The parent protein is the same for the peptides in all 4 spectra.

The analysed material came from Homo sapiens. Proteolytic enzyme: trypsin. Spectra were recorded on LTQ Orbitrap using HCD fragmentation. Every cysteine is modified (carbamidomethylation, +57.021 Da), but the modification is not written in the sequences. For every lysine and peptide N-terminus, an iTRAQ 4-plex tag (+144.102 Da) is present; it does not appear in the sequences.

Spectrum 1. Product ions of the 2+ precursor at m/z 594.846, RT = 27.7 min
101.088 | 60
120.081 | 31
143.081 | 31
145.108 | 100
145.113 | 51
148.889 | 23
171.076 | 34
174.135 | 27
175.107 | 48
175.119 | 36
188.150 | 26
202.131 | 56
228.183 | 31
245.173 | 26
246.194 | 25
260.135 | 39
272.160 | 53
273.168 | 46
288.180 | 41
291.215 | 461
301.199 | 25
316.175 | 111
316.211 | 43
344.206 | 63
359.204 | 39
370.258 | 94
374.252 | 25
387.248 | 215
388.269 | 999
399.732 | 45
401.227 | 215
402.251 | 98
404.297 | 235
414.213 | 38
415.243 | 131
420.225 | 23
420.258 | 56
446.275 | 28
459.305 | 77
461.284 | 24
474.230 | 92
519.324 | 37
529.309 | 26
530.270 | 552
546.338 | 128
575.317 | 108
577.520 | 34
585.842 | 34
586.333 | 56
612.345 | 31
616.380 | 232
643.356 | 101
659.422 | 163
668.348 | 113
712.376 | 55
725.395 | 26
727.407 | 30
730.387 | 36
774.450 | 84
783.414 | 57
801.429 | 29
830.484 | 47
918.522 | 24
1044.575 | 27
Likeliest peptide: GNVDISAPK, confident, 99%
Ions assigned:
y(2) 388.269
b(4) 530.270
y(1) 291.215
a(3) 387.248
y(5) 659.422
b(3) 415.243
y(4) 546.338
b(2) 316.175
b(5) 643.356
y(2)-H2O 370.258
y(6) 774.450
y(3) 459.305
b(7)-H2O 783.414
b(1) 202.131
prec-NH3 2+ 586.333
b(6)-H2O 712.376
internal-ISA 272.160
a(2) 288.180
b(6) 730.387
prec-H2O 2+ 585.842
b(7) 801.429
a(1) 174.135
y(4)-NH3 529.309

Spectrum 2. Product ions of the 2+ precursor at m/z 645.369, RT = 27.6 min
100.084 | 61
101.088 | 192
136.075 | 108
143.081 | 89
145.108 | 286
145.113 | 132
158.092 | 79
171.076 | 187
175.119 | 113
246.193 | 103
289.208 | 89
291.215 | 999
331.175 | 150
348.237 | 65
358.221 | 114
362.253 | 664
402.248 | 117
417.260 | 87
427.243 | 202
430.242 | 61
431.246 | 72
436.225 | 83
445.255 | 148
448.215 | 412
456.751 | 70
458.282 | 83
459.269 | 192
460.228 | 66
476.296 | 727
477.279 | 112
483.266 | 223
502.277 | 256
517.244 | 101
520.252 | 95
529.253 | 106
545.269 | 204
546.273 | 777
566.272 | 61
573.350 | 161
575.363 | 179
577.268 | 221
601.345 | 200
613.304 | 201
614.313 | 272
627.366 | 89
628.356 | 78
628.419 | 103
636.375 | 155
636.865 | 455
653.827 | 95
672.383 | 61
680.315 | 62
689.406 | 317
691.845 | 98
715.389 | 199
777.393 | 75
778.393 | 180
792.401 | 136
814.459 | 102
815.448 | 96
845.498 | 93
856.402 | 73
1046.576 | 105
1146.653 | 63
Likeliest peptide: VGGSGVNVNAK, fairly confident, 90%
Ions assigned:
y(1) 291.215
y(3) 476.296
y(2) 362.253
prec-NH3 2+ 636.865
y(5) 689.406
b(5) 502.277
b(4)-H2O 427.243
b(6) 601.345
b(7) 715.389
y(3)-NH3 459.269
y(4) 575.363
a(6) 573.350
prec-H2O 2+ 636.375
b(4) 445.255
b(3) 358.221
y(10) 1046.576
b(8) 814.459
y(7) 845.498
a(4) 417.260
y(5)-NH3 672.383

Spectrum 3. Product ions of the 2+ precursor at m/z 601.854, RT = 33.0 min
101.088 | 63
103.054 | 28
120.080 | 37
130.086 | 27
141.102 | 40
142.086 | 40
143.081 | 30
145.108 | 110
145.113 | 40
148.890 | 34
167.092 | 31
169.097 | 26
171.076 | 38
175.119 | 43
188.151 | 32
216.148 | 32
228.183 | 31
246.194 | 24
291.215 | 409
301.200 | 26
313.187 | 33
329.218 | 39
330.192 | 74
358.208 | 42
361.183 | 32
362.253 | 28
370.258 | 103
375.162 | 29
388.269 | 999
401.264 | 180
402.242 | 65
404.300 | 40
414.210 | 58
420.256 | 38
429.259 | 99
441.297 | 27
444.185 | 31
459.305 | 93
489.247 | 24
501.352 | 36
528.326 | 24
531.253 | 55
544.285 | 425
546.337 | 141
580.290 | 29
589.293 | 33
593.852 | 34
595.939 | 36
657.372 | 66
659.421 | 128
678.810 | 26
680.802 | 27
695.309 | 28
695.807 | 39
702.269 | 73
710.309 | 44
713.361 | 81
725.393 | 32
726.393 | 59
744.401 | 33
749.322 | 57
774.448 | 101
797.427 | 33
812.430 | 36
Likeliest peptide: ANVDISAPK, confident, 99%
Ions assigned:
y(2) 388.269
b(4) 544.285
y(1) 291.215
a(3) 401.264
y(4) 546.337
y(5) 659.421
tag ion 145.108
y(2)-H2O 370.258
y(6) 774.448
b(3) 429.259
y(3) 459.305
b(2) 330.192
b(5) 657.372
b(6)-H2O 726.393
internal-AP-CO 141.102
b(6) 744.401
b(7)-H2O 797.427
a(1) 188.151
b(1) 216.148
y(3)-H2O 441.297
internal-AP 169.097
y(4)-H2O 528.326

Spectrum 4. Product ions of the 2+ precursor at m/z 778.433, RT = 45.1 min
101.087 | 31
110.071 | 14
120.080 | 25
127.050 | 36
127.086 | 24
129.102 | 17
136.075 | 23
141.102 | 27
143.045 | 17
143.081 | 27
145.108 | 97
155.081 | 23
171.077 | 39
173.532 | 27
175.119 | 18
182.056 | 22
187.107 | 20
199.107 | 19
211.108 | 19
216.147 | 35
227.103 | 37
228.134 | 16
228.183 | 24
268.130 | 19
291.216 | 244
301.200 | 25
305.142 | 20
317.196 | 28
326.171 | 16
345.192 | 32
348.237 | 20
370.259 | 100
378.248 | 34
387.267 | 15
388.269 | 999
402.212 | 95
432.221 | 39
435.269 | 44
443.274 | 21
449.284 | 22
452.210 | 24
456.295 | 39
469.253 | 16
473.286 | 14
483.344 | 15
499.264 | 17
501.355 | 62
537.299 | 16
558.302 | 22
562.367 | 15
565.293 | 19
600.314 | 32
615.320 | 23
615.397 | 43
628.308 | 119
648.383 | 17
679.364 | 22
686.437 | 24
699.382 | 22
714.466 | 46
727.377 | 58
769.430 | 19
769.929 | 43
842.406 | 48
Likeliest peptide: AEGPEVDVNLPK, confident, 99%
Ions assigned:
y(2) 388.269
y(1) 291.216
b(5) 628.308
y(2)-H2O 370.259
tag ion 145.108
b(3) 402.212
y(3) 501.355
b(6) 727.377
b(7) 842.406
y(5) 714.466
prec-NH3 2+ 769.929
y(4) 615.397
internal-PE 227.103
b(1) 216.147
a(5) 600.314
b(2) 345.192
a(2) 317.196
internal-GP-CO 127.086
internal-GP 155.081
a(6) 699.382
internal-PE-CO 199.107
prec-H2O 2+ 769.430
b(4) 499.264
internal-NL 228.134
internal-PEV 326.171
y(3)-H2O 483.344

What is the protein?
Neuroblast differentiation-associated protein AHNAK (AHNAK, Q09666).